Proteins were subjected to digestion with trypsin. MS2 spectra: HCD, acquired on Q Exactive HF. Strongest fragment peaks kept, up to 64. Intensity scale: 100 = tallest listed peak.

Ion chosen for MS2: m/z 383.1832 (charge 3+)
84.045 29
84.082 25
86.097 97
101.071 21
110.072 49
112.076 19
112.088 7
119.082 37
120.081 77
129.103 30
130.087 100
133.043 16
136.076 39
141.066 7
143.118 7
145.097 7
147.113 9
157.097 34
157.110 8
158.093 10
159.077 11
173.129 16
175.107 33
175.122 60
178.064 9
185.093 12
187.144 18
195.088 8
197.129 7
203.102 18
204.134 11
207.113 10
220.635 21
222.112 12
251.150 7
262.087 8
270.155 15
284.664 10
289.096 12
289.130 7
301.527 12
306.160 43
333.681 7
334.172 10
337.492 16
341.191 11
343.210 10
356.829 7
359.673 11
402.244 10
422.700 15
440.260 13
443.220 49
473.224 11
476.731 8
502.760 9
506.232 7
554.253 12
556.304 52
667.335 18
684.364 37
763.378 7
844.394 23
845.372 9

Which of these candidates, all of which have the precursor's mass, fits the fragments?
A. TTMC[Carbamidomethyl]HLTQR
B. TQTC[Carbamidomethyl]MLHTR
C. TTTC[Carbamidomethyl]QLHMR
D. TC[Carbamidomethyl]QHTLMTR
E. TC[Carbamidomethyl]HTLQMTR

Option C. b and y ions matched in the spectrum: 4 for A, 2 for B, 10 for C, 2 for D and 2 for E.

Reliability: 99%
Matched peaks:
m/z 175.122: y1 +R
m/z 306.160: y2 +M
m/z 443.220: y3 +H
m/z 222.112: y3++
m/z 556.304: y4 +L
m/z 684.364: y5 +Q
m/z 844.394: y6 +C[Carbamidomethyl]
m/z 422.700: y6++
m/z 473.224: y7++ +T
m/z 203.102: b2 +TT
m/z 157.110: y1-H2O
m/z 158.093: y1-NH3
m/z 289.130: y2-NH3
m/z 667.335: y5-NH3
m/z 334.172: y5-NH3++
m/z 185.093: b2-H2O
m/z 175.107: a2
m/z 251.150: LH internal
m/z 262.087: TC[Carbamidomethyl] internal
m/z 289.096: C[Carbamidomethyl]Q internal
m/z 84.045: imm Q-NH3
m/z 86.097: imm L/I
m/z 101.071: imm Q
m/z 110.072: imm H
m/z 112.088: imm R-NH3
m/z 133.043: imm C(cam)